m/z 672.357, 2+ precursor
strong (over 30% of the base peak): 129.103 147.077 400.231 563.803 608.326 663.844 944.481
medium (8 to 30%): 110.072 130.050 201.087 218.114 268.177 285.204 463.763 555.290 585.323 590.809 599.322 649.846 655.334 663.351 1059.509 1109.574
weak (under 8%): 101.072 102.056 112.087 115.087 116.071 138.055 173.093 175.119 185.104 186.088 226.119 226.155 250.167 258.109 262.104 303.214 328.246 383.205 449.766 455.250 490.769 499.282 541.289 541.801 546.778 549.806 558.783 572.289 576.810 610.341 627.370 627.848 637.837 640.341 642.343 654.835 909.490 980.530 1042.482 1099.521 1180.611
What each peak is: 101.072: Imm-Q | 102.056: Imm-E | 112.087: Imm-R-NH3 | 130.050: y1-NH3 | 147.077: y1 | 201.087: y2-NH3 | 218.114: y2 | 258.109: internal GEA | 268.177: b2-NH3 | 285.204: b2 | 383.205: b3-NH3 | 400.231: b3 | 455.250: b8-NH3 2+ | 463.763: b8 2+ | 490.769: b9-NH3 2+ | 499.282: b9 2+ | 555.290: b10-NH3 2+ | 563.803: b10 2+ | 590.809: b11-NH3 2+ | 599.322: b11 2+ | 610.341: b5-NH3 | 627.370: b5 | 663.351: p-H2O 2+ | 663.844: p-NH3 2+ | 909.490: b8-NH3 | 944.481: y9 | 980.530: b9-NH3 | 1042.482: y10-NH3 | 1059.509: y10 | 1109.574: b10-NH3 | 1180.611: b11-NH3
Peptide matches:
1. KRDARIGEAEAQ (near certain)
Molecular formula: C54H94N20O20
Calculated monoisotopic mass: 1342.6953 Da
Explained intensity: 70%
Backbone bonds with an ion: 7 of 11
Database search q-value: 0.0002
Residues the ladder does not order: K1-R2, A4-R5, I6-E8

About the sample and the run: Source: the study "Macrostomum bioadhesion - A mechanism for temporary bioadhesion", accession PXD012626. The specimen is from Macrostomum lignano. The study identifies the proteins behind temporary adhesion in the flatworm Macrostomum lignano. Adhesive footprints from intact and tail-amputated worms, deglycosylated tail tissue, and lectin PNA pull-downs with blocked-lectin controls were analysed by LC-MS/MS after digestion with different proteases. The peptides result from digestion with Lys-N. MS2 spectra: HCD, acquired on Q Exactive.